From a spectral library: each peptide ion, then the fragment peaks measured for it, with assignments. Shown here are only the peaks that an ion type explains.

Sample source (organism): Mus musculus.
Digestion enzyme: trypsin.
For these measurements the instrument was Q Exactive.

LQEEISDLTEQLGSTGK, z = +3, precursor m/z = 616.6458
130.09,67 <y1-NH3+>|147.11,66 <y1+>|201.12,123 <int(IS)>|204.13,78 <y2+>|225.12,85 <y5++>|
231.10,105 <int(TE)>|240.10,100 <int(QE-H2O)>|241.08,99 <int(EE-H2O)>|242.15,260 <b2+>|258.11,113 <int(QE)>|
259.09,221 <int(EE)>|305.18,210 <y3+>|371.19,101 <b3+>|372.18,88 <int(EEI)>|387.15,104 <int(QEE)>|
392.21,284 <y4+>|431.22,84 <y5-H2O+>|449.23,999 <y5+>|500.24,360 <b4+>|562.32,485 <y6+>|
613.32,125 <b5+>|672.37,79 <y7-H2O+>|673.35,296 <y7-NH3+>|690.38,258 <y7+>|815.38,289 <b7+>|
819.42,352 <y8+>|920.47,328 <y9+>
Assignment confidence: 99%

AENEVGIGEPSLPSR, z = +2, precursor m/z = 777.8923
173.09,24 <a2+>|175.12,47 <y1+>|185.09,15 <int(PS)>|201.09,68 <b2+>|216.10,26 <int(EN-CO)>|
226.08,103 <int(EN-H2O)>|244.09,190 <int(EN)>|270.18,12 <int(VGI)>|298.10,23 <b3-NH3+>|315.13,114 <b3+>|
325.15,61 <int(NEV-H2O)>|342.18,73 <y3-NH3+>|343.16,114 <int(NEV)>|355.12,16 <int(ENE-H2O)>|359.20,230 <y3+>|
373.13,21 <int(ENE)>|400.18,19 <int(NEVG)>|416.18,27 <a4+>|426.16,18 <b4-H2O+>|427.15,22 <b4-NH3+>|
444.17,215 <b4+>|472.29,21 <y4+>|583.24,20 <b6-NH3+>|600.26,19 <b6+>|656.37,657 <y6+>|
785.41,82 <y7+>|842.44,770 <y8+>|955.52,172 <y9+>|1012.54,999 <y10+>|1111.61,243 <y11+>|
1240.65,48 <y12+>
Assignment confidence: 99%

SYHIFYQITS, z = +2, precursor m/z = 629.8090
136.08,361 <immonium Y>|187.14,54 <int(IT-CO)>|189.09,258 <y2-H2O+>|197.13,32 <int(IT-H2O)>|207.10,433 <y2+>|
215.14,128 <int(IT)>|223.11,53 <a2+>|223.16,153 <int(HI-CO)>|242.15,49 <int(QI)>|251.15,129 <int(HI)>|
292.13,122 <int(YQ)>|370.15,306 <b3-H2O+>|388.16,999 <b3+>|398.22,57 <int(HIF)>|461.71,37 <b7-NH3++>|
473.25,62 <a4+>|501.25,704 <b4+>|561.28,41 <int(YHIF)>|620.32,41 <a5+>|648.31,539 <b5+>|
783.38,109 <a6+>|793.37,49 <b6-H2O+>|811.38,411 <b6+>|911.44,53 <a7+>|912.45,57 <a7+ isotope>|
939.44,560 <b7+>
Assignment confidence: 99%